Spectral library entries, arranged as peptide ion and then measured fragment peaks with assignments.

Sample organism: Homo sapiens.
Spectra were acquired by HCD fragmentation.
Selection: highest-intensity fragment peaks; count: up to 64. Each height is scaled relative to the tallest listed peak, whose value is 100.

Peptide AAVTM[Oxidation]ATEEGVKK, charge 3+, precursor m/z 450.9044
<peaks>
  [115.088,85] "a2"
  [115.094,10]
  [128.108,11]
  [129.103,94] "y1-H2O"
  [130.087,17] "y1-NH3"
  [143.082,61] "b2"
  [143.091,6]
  [147.113,16] "y1"
  [150.055,12]
  [150.726,5]
  [151.063,7]
  [155.081,8] "int AT-H2O"
  [157.098,7] "int GV"
  [171.150,7]
  [173.093,5] "int AT"
  [173.129,11] "int VT-CO"
  [185.093,13]
  [197.129,30]
  [199.147,6]
  [201.125,16] "int VT"
  [208.055,6]
  [214.055,40]
  [219.080,8] "int M[Oxidation]A"
  [249.092,34] "int TM[Oxidation]"
  [256.129,8]
  [257.199,8] "y2-H2O"
  [275.208,32] "y2"
  [281.129,7]
  [302.748,6]
  [310.395,6]
  [320.044,8]
  [320.130,12] "int TM[Oxidation]A"
  [323.896,7]
  [329.980,7]
  [368.075,7]
  [369.179,10]
  [414.234,8] "int EGVK"
  [431.300,28] "y4"
  [532.251,8]
  [555.277,10] "y10^2"
  [560.345,33] "y5"
  [590.199,8]
  [689.390,27] "y6"
  [769.174,8]
  [790.431,47] "y7"
  [844.456,11] "y8-NH3"
  [861.474,100] "y8"
  [944.512,12] "y9-CH4SO"
  [1008.500,16] "y9"
  [1009.516,11]
</peaks>
ID confidence: very strong

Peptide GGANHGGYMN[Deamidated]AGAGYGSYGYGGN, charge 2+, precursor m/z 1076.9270
<peaks>
  [133.061,53] "y1"
  [136.076,100] "imm(Y)"
  [173.056,20] "y2-NH3"
  [190.082,36] "y2"
  [193.097,12] "int GY-CO"
  [221.092,30] "int GY"
  [247.103,81] "y3"
  [278.114,31] "int GGY"
  [290.114,10] "int YGS-H2O"
  [308.124,9] "int YGS"
  [335.135,42] "int GYGG"
  [365.145,12] "int GYGS"
  [374.414,10]
  [374.453,8]
  [392.158,8] "y4-H2O"
  [393.139,8] "y4-NH3"
  [410.167,58] "y4"
  [411.164,8]
  [437.192,19] "b5"
  [449.178,8]
  [467.189,83] "y5"
  [494.208,19] "b6"
  [500.212,20]
  [510.201,8]
  [528.209,20]
  [551.230,9] "b7"
  [630.253,69] "y6"
  [703.282,8]
  [714.291,53] "b8"
  [717.281,21] "y7"
  [730.291,8]
  [753.297,8] "b17-H2O^2"
  [756.291,10] "y8-H2O"
  [774.305,43] "y8"
  [835.329,10] "b18-NH3^2"
  [845.335,74] "b9"
  [863.333,22] "b19-H2O^2"
  [872.339,11] "b19^2"
  [936.370,10]
  [945.377,8] "b20-NH3^2"
  [945.875,10] "b20-NH3^2+i"
  [960.365,60] "b10"
  [994.384,26] "y10"
  [1003.397,9] "a11"
  [1031.403,79] "b11"
  [1059.435,8]
  [1065.425,8] "y11"
  [1068.424,12] "parent-NH3^2"
  [1088.412,23] "b12"
  [1122.433,24] "y12"
  [1159.452,59] "b13"
  [1161.453,24]
  [1216.476,33] "b14"
  [1217.461,21]
  [1351.531,9]
  [1379.542,50] "b15"
  [1436.590,26] "b16"
  [1437.533,22]
  [1523.601,34] "b17"
  [1524.578,11]
  [1669.647,10] "b18-NH3"
  [1686.643,33] "b18"
  [1743.673,26] "b19"
  [1744.643,21]
</peaks>
ID confidence: very strong

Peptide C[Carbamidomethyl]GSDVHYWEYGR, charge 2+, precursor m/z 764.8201
<peaks>
  [101.072,10]
  [102.056,14] "imm(E)"
  [110.072,70] "imm(H)"
  [112.076,9]
  [120.081,46]
  [129.103,43]
  [130.086,25]
  [133.043,18] "a1"
  [136.076,100] "imm(Y)"
  [137.117,39]
  [141.102,12]
  [143.118,11]
  [147.113,41]
  [159.091,28] "imm(W)"
  [169.097,10]
  [173.129,28]
  [175.119,26] "y1"
  [185.165,11]
  [186.123,61]
  [200.139,9]
  [201.124,28]
  [214.119,40]
  [218.059,13] "b2"
  [223.108,9]
  [228.134,10]
  [243.134,10]
  [249.159,10]
  [265.119,24]
  [284.125,9]
  [327.203,23]
  [363.219,8]
  [372.121,9]
  [395.202,44] "y3"
  [402.110,9] "b4-H2O"
  [420.116,29] "b4"
  [492.617,9]
  [505.236,10]
  [505.729,23] "y7^2"
  [524.243,21] "y4"
  [656.248,24] "b6"
  [710.326,72] "y5"
  [712.337,10]
  [723.353,9]
  [755.808,22] "parent-H2O^2"
  [760.331,10]
  [770.348,8]
  [771.857,11]
  [777.346,23]
  [789.390,24]
  [790.406,9]
  [872.414,10]
  [873.388,78] "y6"
  [898.408,12]
  [917.398,9]
  [925.906,11]
  [926.418,25]
  [930.430,9]
  [1010.452,61] "y7"
  [1038.990,9]
  [1039.496,25]
  [1100.541,10]
  [1101.522,9]
  [1109.502,13] "y8"
  [1289.508,9]
</peaks>
ID confidence: very strong

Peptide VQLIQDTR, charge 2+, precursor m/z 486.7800
<peaks>
  [110.071,2]
  [115.087,1]
  [117.095,1]
  [117.103,21]
  [120.081,7]
  [129.102,4]
  [136.076,6]
  [147.113,3]
  [152.071,1]
  [158.092,3] "y1-NH3"
  [159.065,1]
  [173.129,18]
  [175.119,13] "y1"
  [194.081,12]
  [196.144,1]
  [197.128,3]
  [199.180,6] "int LI-CO"
  [200.140,2] "a2"
  [201.123,3]
  [204.135,1]
  [211.108,29] "b2-NH3"
  [214.155,2] "int QL-CO"
  [215.139,1]
  [224.139,3]
  [226.120,1]
  [227.176,3] "int LI"
  [228.134,56] "b2"
  [232.141,3]
  [242.151,4] "int QL"
  [243.134,1]
  [244.093,3] "int QD"
  [249.160,6]
  [258.156,1] "y2-H2O"
  [259.140,4] "y2-NH3"
  [276.167,100] "y2"
  [306.181,1]
  [310.213,1]
  [341.219,14] "b3"
  [355.234,2] "int QLI"
  [357.176,2] "int IQD"
  [367.199,3]
  [372.187,1]
  [391.193,7] "y3"
  [405.178,1]
  [424.183,1]
  [428.238,4] "y7-H2O^2"
  [458.234,7]
  [477.251,1]
  [501.241,2] "y4-H2O"
  [502.228,6] "y4-NH3"
  [519.253,26] "y4"
  [580.314,5]
  [585.334,6]
  [615.306,3] "y5-NH3"
  [619.311,1]
  [632.337,40] "y5"
  [698.424,2]
  [710.386,1]
  [728.395,3] "y6-NH3"
  [732.387,5]
  [745.420,95] "y6"
  [771.359,5]
  [856.451,8] "y7-NH3"
  [873.477,2] "y7"
</peaks>
ID confidence: strong

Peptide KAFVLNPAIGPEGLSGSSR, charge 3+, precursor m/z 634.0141
<peaks>
  [120.081,7] "imm(F)"
  [127.087,12] "int GP-CO"
  [129.102,9]
  [155.082,17] "int GP"
  [169.097,9] "int PA"
  [171.149,7]
  [173.129,5]
  [175.119,14] "y1"
  [185.165,15] "int VL-CO"
  [199.108,11] "int PE-CO"
  [199.181,14]
  [212.103,3] "int NP"
  [213.160,8] "int VL"
  [227.103,11] "int PE"
  [227.176,5]
  [282.181,5] "int PAI"
  [283.140,6] "int NPA"
  [284.123,21] "int GPE"
  [288.203,37]
  [318.182,5] "int AFV"
  [337.204,9] "b6^2"
  [345.180,6]
  [385.730,11] "b7^2"
  [406.202,24] "y4"
  [421.249,5] "b8^2"
  [426.233,8]
  [436.218,6] "y9-H2O^2"
  [445.223,37] "y9^2"
  [446.278,7] "b4"
  [473.734,15] "y10^2"
  [493.237,62] "y5"
  [512.754,12]
  [513.247,7]
  [559.365,13] "b5"
  [560.784,6]
  [578.301,6]
  [606.319,18] "y6"
  [614.823,6]
  [617.360,6]
  [638.365,7]
  [656.378,34] "b6-NH3"
  [663.342,81] "y7"
  [673.403,74] "b6"
  [696.355,9]
  [738.294,5]
  [774.376,11] "y8-H2O"
  [783.377,4]
  [792.385,30] "y8"
  [841.494,55] "b8"
  [889.437,69] "y9"
  [896.460,7]
  [914.450,15]
  [929.428,6] "y10-NH3"
  [946.459,100] "y10"
  [954.576,22] "b9"
  [971.433,5]
  [975.491,6]
  [975.994,9]
  [1011.606,14] "b10"
  [1012.591,9]
  [1025.476,7]
  [1042.511,19] "y11-NH3"
  [1059.544,33] "y11"
  [1068.517,10]
</peaks>
ID confidence: very strong